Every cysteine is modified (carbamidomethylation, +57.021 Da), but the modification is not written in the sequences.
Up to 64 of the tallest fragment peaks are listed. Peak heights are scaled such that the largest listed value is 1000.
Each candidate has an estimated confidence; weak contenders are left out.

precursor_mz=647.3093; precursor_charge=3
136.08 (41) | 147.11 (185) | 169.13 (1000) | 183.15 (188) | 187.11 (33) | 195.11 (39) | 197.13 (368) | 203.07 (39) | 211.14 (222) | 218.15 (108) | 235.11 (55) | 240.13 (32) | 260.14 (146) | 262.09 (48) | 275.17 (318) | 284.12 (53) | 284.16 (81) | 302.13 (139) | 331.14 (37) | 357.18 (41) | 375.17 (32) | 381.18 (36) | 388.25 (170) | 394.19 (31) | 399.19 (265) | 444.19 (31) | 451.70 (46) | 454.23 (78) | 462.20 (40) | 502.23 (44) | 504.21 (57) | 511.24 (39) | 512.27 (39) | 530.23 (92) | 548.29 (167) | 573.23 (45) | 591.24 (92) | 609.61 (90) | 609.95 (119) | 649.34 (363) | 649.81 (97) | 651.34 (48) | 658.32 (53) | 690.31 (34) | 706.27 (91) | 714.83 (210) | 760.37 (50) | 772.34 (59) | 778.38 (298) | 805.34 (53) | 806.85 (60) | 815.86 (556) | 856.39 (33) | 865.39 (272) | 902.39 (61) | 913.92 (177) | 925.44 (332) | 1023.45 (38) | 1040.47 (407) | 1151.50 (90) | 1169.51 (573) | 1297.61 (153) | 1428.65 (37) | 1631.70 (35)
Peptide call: IPVSDMKEDFETCLGAK
ID confidence: 99%
Modifications: only the fixed ones; Molecular formula: C83H134N20O29S2; Theoretical neutral mass: 1938.9067 Da; Mass error: -0.3 ppm; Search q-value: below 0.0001; Stretches of unproven order: none
Identified fragments: y1 147.11, int. PV-CO 169.13, a2 183.15, int. VS 187.11, int. PV 197.13, int. SD 203.07, b2 211.14, y2 218.15, int. MK 260.14, int. TC 262.09, y3 275.17, int. VSD-H2O 284.12, int. PVS 284.16, int. VSD 302.13, int. CLG 331.14, int. DMK 375.17, y7-NH3^2 381.18, y4 388.25, int. PVSD 399.19, int. SDMK 462.20, int. DMKE 504.21, b5 512.27, int. PVSDM 530.23, y5 548.29, y16^3 609.61, y16^3 M+1 609.95, y6 649.34, int. PVSDMK 658.32, y12^2 714.83, y7-H2O 760.37, y13^2 772.34, y7 778.38, y14-H2O^2 806.85, y14^2 815.86, y15-H2O^2 856.39, y15^2 865.39, y16^2 913.92, y8 925.44, y9-NH3 1023.45, y9 1040.47, y10-H2O 1151.50, y10 1169.51, y11 1297.61, y12 1428.65

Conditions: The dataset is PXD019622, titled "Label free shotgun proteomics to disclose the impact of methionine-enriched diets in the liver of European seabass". Origin (species): Dicentrarchus labrax. Experimental condition: material: liver; time: 85 days of feeding. The protease used was trypsin. Spectra from Q Exactive.